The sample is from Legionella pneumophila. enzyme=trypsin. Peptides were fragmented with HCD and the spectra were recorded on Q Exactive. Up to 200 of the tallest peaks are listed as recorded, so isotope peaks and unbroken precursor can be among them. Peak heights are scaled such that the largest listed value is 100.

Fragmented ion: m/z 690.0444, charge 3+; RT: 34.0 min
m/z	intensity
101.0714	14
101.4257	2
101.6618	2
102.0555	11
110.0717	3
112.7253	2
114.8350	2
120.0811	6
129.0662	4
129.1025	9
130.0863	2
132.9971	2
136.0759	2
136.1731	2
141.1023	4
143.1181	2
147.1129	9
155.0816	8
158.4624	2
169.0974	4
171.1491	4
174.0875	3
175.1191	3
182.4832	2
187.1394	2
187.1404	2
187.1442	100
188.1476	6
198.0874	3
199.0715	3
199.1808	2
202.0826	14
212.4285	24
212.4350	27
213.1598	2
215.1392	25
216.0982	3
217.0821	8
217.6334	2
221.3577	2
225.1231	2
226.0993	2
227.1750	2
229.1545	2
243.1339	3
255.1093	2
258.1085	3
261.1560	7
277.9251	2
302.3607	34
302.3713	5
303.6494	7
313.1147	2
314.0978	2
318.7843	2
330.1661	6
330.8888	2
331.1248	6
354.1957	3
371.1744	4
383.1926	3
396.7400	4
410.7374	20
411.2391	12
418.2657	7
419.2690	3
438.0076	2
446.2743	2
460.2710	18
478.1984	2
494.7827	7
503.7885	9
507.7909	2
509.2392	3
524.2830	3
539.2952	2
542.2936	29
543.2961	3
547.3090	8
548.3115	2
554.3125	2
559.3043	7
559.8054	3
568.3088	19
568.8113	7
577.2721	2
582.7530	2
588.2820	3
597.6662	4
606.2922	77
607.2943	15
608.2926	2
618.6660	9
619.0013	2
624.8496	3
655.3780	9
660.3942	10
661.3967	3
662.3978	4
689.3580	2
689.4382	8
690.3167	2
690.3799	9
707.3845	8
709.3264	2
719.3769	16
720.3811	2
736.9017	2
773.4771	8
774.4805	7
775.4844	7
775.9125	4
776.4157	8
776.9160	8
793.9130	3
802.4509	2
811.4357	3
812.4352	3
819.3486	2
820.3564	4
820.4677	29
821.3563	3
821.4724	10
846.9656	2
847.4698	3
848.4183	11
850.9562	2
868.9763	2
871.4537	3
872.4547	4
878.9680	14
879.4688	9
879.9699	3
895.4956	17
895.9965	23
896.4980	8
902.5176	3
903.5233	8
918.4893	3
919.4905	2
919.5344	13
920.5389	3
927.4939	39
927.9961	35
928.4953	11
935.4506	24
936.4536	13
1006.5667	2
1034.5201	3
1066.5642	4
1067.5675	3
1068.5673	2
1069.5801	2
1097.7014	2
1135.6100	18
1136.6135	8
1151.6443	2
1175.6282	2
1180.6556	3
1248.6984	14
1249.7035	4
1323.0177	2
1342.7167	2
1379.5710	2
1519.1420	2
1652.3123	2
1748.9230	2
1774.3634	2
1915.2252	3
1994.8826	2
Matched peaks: 102.0555 Imm-E, 129.1025 y1-18, 130.0863 y1-17, 147.1129 y1, 187.1442 a2, 188.1476 a2 isotope, 215.1392 b2, 261.1560 y3, 303.6494 y6(2+), 330.1661 internal SEL, 383.1926 internal PGID, 509.2392 y5, 539.2952 internal PGIDR, 542.2936 y6-64, 543.2961 y6-64 isotope, 588.2820 y6-18, 606.2922 y6, 607.2943 y6 isotope, 608.2926 y6 2nd isotope, 618.6660 y18(3+), 619.0013 y18(3+) isotope, 655.3780 y7-64, 719.3769 y7, 720.3811 y7 isotope, 793.9130 y15(2+), 846.9656 y17-64(2+), 847.4698 y17-64(2+) isotope, 848.4183 y8, 871.4537 y9-64, 872.4547 y9-64 isotope, 878.9680 y17(2+), 879.4688 y17(2+) isotope, 879.9699 y17(2+) 2nd isotope, 895.4956 y18-64(2+), 895.9965 y18-64(2+) isotope, 896.4980 y18-64(2+) 2nd isotope, 918.4893 y18-18(2+), 927.4939 y18(2+), 927.9961 y18(2+) isotope, 928.4953 y18(2+) 2nd isotope, 935.4506 y9, 936.4536 y9 isotope, 1034.5201 y10
Peptide call: TLPGIDRPAIVSELPTM(+15.99)GGK
Match probability: 99%
Chemical formula: C90H154N24O29S | Monoisotopic mass: 2067.1034 Da | Precursor mass error: +3.8 ppm | Bonds covered: 11 of 19 | Source protein: Phosphate acyltransferase (plsX, Q5ZVP8) | Residues: 121-140 | Protein's organism: Legionella pneumophila | Residues whose order the peaks leave open: T1-L2, G4-I5, D6-I10, T16-M17